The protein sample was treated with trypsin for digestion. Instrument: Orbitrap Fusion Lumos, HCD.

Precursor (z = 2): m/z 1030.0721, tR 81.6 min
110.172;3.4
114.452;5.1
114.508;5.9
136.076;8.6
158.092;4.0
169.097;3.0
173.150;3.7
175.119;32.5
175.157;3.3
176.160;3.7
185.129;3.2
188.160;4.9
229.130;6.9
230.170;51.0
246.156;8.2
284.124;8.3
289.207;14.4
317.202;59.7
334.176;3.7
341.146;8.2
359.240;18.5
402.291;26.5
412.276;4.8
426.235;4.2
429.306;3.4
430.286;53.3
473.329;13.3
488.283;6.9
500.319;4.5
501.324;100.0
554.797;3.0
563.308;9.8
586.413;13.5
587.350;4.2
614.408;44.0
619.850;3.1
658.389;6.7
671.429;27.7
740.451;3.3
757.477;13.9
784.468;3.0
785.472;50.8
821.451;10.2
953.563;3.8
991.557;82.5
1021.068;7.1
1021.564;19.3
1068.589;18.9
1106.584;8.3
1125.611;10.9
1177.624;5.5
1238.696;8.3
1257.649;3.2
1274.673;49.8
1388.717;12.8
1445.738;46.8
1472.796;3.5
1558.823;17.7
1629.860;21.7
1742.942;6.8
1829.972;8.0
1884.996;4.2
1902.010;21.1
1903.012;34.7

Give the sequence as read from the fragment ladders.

With m/z 1030.0721 and charge 2+, the precursor has a neutral mass of 2058.130 Da.

The y series goes from the C-terminus, and its starting value is water plus a proton (19.018):
y1 175.119: +156.101 = R
y2 246.156: +71.037 = A
y3 359.240: +113.084 = L/I
y4 488.283: +129.043 = E
y5 587.350: +99.067 = V
y6 658.389: +71.039 = A
y7 821.451: +163.062 = Y
y9 991.557: +170.106 = a gap that may be A + V, or G + L/I (this step gives no order)
y10 1106.584: +115.027 = D
y11 1177.624: +71.040 = A
y12 1274.673: +97.049 = P
y13 1388.717: +114.044 = N
y14 1445.738: +57.021 = G
y15 1558.823: +113.085 = L/I
y16 1629.860: +71.037 = A
y17 1742.942: +113.082 = L/I
Remaining mass between the last y ion and MH+: 316.19 = S with the terminal +229.16

Here is the b series, read from the N-terminus and starting from a proton (1.007):
b1 317.202: +316.195 = S with the terminal +229.16
b2 430.286: +113.084 = L/I
b3 501.324: +71.038 = A
b4 614.408: +113.084 = L/I
b5 671.429: +57.021 = G
b6 785.472: +114.043 = N
b8 953.563: +168.091 = a gap that may be A + P (this step gives no order)
b9 1068.589: +115.026 = D
b10 1125.611: +57.022 = G
b11 1238.696: +113.085 = L/I
b13 1472.796: +234.100 = a gap that may be A + Y, or F + S, or H + P (this step gives no order)

With a calculated mass of 2058.131 Da, (tmt)-SIAIGNPADGIYAVEIAR is the matched peptide. Caveat: nothing in these steps tells L from I.

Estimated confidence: 99%
Peak assignments: {"136.076": "Y immonium", "158.092": "y1-NH3", "169.097": "int. PA", "175.119": "y1", "185.129": "int. IA", "229.130": "y2-NH3", "230.170": "intact tag", "246.156": "y2", "284.124": "int. PAD", "289.207": "a1", "317.202": "b1", "334.176": "int. GIY", "341.146": "int. PADG", "359.240": "y3", "402.291": "a2", "412.276": "b2-H2O", "430.286": "b2", "473.329": "a3", "488.283": "y4", "501.324": "b3", "586.413": "a4", "587.350": "y5", "614.408": "b4", "658.389": "y6", "671.429": "b5", "757.477": "a6", "785.472": "b6", "821.451": "y7", "953.563": "b8", "991.557": "y9", "1021.068": "precursor-H2O 2+", "1021.564": "precursor-NH3 2+", "1068.589": "b9", "1106.584": "y10", "1125.611": "b10", "1177.624": "y11", "1238.696": "b11", "1257.649": "y12-NH3", "1274.673": "y12", "1388.717": "y13", "1445.738": "y14", "1472.796": "b13", "1558.823": "y15", "1629.860": "y16", "1742.942": "y17"}